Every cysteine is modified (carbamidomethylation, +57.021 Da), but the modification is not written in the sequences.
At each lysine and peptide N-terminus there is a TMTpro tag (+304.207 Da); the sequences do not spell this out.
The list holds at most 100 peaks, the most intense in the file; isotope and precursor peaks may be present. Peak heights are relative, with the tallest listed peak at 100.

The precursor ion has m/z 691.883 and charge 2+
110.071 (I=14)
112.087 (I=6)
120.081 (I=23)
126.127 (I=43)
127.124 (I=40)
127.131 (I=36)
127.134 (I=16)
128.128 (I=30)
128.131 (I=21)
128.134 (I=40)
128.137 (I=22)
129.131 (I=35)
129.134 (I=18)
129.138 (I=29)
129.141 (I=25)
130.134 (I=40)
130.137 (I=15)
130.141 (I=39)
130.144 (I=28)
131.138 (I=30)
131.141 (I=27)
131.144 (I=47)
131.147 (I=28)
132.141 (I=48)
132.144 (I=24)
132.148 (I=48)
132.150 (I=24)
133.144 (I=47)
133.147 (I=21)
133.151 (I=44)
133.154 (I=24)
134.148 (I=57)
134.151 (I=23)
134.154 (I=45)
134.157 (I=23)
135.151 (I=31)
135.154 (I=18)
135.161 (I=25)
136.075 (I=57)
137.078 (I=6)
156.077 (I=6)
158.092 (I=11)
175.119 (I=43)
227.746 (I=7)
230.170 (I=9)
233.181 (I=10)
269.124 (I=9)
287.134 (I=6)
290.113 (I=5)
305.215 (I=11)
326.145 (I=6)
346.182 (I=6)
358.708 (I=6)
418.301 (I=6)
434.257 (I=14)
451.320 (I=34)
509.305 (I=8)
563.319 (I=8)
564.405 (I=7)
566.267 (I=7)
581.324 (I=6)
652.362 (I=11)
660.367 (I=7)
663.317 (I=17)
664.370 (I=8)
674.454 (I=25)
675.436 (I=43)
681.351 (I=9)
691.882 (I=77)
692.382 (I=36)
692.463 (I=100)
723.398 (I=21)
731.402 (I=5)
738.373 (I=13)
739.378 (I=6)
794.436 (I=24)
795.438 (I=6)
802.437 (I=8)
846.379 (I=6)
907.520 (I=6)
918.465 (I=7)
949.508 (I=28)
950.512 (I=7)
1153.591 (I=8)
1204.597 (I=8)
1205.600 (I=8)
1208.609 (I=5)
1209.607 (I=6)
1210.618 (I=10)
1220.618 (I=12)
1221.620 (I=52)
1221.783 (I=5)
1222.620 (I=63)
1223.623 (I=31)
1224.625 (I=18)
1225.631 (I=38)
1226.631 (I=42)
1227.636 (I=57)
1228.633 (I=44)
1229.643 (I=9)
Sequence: EFAAALTAER
Estimated confidence: 99%
Molecular formula: C55[13C]7H100N14[15N]2O19 | Matched intensity: 63% | Backbone bonds with an ion: 7 of 9 | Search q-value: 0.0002 | From protein: Histone-lysine N-methyltransferase EZH2 (EZH2, Q15910) | Species: Homo sapiens | Observed mass: 1381.751 Da | Order not fixed by the main ion series: T7-E9
Peak labels: 175.119: y1; 660.367: y6; 731.402: y7; 802.437: y8; 949.508: y9; 434.257: b1; 581.324: b2; 652.362: b3; 723.398: b4; 794.436: b5; 907.520: b6; 158.092: y1-NH3; 287.134: y2-NH3; 563.319: b2-H2O; 691.882: precursor^2; 112.087: imm R-NH3; 120.081: imm F; 305.215: whole tag; 126.127: tag reporter; 127.124: tag reporter; 127.131: tag reporter; 127.134: tag reporter; 128.128: tag reporter; 128.131: tag reporter; 128.134: tag reporter; 128.137: tag reporter; 129.131: tag reporter; 129.134: tag reporter; 129.138: tag reporter; 129.141: tag reporter; 130.134: tag reporter; 130.137: tag reporter; 130.141: tag reporter; 130.144: tag reporter; 131.138: tag reporter; 131.141: tag reporter; 131.144: tag reporter; 131.147: tag reporter; 132.141: tag reporter; 132.144: tag reporter; 132.148: tag reporter; 132.150: tag reporter; 133.144: tag reporter; 133.147: tag reporter; 133.151: tag reporter; 133.154: tag reporter; 134.148: tag reporter; 134.151: tag reporter; 134.154: tag reporter; 134.157: tag reporter; 135.151: tag reporter; 135.154: tag reporter; 135.161: tag reporter; 692.382: precursor^2 iso1; 795.438: b5 iso1; 950.512: y9 iso1

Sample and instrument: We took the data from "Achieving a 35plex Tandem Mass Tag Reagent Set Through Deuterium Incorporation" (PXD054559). The sample is from Homo sapiens. Recorded for this sample: material: cells. Enzyme used for proteolysis: trypsin. The technique used to fragment the peptides was HCD.